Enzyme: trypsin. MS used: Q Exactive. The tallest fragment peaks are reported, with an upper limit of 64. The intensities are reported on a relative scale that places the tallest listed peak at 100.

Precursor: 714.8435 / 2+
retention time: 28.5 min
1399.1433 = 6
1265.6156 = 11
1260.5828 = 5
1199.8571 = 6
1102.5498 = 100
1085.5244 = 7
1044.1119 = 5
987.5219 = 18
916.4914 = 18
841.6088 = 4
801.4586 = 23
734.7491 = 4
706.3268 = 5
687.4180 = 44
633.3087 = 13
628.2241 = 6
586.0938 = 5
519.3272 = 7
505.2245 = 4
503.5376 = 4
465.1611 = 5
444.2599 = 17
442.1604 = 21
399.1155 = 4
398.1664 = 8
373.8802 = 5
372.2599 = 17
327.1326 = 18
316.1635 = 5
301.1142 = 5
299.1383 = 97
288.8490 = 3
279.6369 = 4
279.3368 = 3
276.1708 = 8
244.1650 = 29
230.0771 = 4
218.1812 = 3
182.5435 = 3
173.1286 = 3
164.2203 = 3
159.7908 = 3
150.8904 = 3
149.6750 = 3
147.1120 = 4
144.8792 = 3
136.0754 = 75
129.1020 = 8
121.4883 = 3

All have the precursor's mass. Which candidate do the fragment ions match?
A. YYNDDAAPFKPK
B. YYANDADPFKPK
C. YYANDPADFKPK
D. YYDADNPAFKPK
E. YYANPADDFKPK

Final answer: D, YYDADNPAFKPK. The b and y ion matches total 9 for A, 9 for B, 9 for C, 14 for D and 9 for E.

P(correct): 0.99
Fragment annotation: 129.1020 is y1-H2O | 136.0754 is imm Y | 147.1120 is y1 | 230.0771 is int. DN | 244.1650 is y2 | 276.1708 is int. FK | 299.1383 is a2 | 301.1142 is int. ADN | 316.1635 is int. PAF | 327.1326 is b2 | 372.2599 is y3 | 398.1664 is int. ADNP | 442.1604 is b3 | 444.2599 is int. PAFK | 465.1611 is int. YDAD | 519.3272 is y4 | 628.2241 is b5 | 633.3087 is y11²⁺ | 687.4180 is y6 | 706.3268 is parent-NH3²⁺ | 801.4586 is y7 | 916.4914 is y8 | 987.5219 is y9 | 1085.5244 is y10-NH3 | 1102.5498 is y10 | 1265.6156 is y11